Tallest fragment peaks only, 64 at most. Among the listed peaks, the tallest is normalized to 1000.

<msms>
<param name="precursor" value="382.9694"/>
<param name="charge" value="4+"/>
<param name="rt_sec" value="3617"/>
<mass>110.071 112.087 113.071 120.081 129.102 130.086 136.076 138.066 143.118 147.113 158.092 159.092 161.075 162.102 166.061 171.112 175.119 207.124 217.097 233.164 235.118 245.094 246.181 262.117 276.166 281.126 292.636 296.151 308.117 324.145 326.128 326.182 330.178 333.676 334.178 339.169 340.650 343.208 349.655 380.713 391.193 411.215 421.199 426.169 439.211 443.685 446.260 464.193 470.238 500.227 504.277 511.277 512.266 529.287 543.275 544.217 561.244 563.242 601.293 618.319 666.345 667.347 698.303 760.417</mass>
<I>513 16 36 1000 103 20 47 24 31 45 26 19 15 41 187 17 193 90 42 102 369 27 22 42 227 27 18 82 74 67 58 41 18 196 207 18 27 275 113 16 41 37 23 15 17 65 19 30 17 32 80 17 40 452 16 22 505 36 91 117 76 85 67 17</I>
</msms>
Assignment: AVKDELLGEKAEVK [high]
Mods: none | Calculated mass: 1527.8508 Da | Precursor error: -1.5 ppm | Explained intensity: 5% | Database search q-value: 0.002 | Protein match: Nuclear factor 1 C-type (Nfic, P70255) | Location: 56-69 | Measured neutral mass: 1527.848 Da | Residues the ladder does not order: A1-V2, K3-E5, G8-K10, A11-E12
Peak identities: 129.102: y1-H2O+; 147.113: y1+; 143.118: a2+; 246.181: y2+; 130.086: y1-NH3+; 446.260: y4+; 171.112: b2+; 760.417: y7+; 543.275: b5+; 380.713: y7++

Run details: organism=Mus musculus. Digestion: trypsin. Fragmentation was carried out by HCD, with Orbitrap Exploris 480 as the instrument.